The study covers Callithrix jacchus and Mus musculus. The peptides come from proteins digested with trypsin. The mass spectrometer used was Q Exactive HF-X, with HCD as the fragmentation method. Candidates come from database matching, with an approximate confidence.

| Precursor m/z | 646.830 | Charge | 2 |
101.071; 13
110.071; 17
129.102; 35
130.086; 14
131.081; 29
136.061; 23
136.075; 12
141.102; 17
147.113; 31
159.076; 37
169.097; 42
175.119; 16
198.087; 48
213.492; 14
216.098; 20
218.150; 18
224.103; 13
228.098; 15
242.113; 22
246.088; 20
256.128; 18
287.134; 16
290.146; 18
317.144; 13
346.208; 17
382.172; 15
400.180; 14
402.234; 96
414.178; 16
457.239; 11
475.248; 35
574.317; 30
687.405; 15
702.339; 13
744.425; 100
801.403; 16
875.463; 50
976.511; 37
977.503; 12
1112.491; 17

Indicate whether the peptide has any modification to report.
The answer is no.

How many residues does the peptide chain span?
The peptide has 13 residues.

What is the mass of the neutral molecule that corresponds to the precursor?
The m/z less the proton mass (1.00728), all multiplied by 2, is 1291.645 Da.

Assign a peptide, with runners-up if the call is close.
- ASGTTMGLVEQAK | 0.99

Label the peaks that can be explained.
imm Q 101.07
y1-H2O 129.10
y1-NH3 130.09
a2 131.08
y1 147.11
b2 159.08
b3-H2O 198.09
b3 216.10
y2 218.15
b4 317.14
y3 346.21
b5-H2O 400.18
y4-H2O 457.24
y4 475.25
y5 574.32
y6 687.41
y7 744.43
y8 875.46
y9 976.51

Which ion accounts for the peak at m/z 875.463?
Ion y8 is the peak at m/z 875.463: the last 8 residues (MGLVEQAK), charge 1+.

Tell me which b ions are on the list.
b2, b3 and b4.

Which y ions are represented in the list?
y1, y2, y3, y4, y5, y6, y7, y8 and y9.

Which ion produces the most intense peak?
The ion y7 gives the peak at m/z 744.425; it corresponds to the last 7 residues (GLVEQAK), charge 1+.